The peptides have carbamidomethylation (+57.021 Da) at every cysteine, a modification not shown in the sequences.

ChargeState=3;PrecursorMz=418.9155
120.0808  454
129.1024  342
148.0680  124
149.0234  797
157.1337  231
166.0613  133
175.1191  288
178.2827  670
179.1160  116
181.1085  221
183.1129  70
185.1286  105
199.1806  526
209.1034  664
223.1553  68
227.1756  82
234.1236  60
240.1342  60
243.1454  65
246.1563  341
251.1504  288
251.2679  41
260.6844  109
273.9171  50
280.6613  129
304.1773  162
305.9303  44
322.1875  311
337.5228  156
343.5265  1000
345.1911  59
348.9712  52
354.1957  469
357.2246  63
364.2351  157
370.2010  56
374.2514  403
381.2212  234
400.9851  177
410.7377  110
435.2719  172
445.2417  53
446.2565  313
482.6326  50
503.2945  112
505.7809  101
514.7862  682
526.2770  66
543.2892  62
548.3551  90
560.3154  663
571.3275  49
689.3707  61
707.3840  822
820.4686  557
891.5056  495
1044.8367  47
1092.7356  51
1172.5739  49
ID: LLHAIFGEKAR 0.99
Mods: none
Elemental formula: C58H95N17O14
Monoisotopic mass: 1253.7244 Da
Precursor error: +0.2 ppm
Cleavages seen: 10 of 10
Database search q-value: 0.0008
Precursor neutral mass: 1253.725 Da
Residues whose order the peaks leave open: none
Marked peaks: F immonium (120.0808), int(AI-CO) (157.1337), y1 (175.1191), y3-NH3 2+ (179.1160), int(HA-CO) (181.1085), int(AI) (185.1286), a2 (199.1806), int(HA) (209.1034), int(LH-CO) (223.1553), b2 (227.1756), y4-H2O 2+ (243.1454), y2 (246.1563), int(LH) (251.1504), y5 2+ (280.6613), int(LHA) (322.1875), y9 3+ (343.5265), y6-H2O 2+ (345.1911), y6 2+ (354.1957), y3-NH3 (357.2246), b3 (364.2351), y3 (374.2514), y10 3+ (381.2212), y7 2+ (410.7377), b4 (435.2719), y8 2+ (446.2565), y4 (503.2945), y9-H2O 2+ (505.7809), y9 2+ (514.7862), y5-NH3 (543.2892), b5 (548.3551), y5 (560.3154), y10 2+ (571.3275), y6-H2O (689.3707), y6 (707.3840), y7 (820.4686), y8 (891.5056)

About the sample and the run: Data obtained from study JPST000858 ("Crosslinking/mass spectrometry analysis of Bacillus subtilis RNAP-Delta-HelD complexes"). Proteins were proteolysed with trypsin. For these measurements the instrument was Orbitrap Fusion Lumos.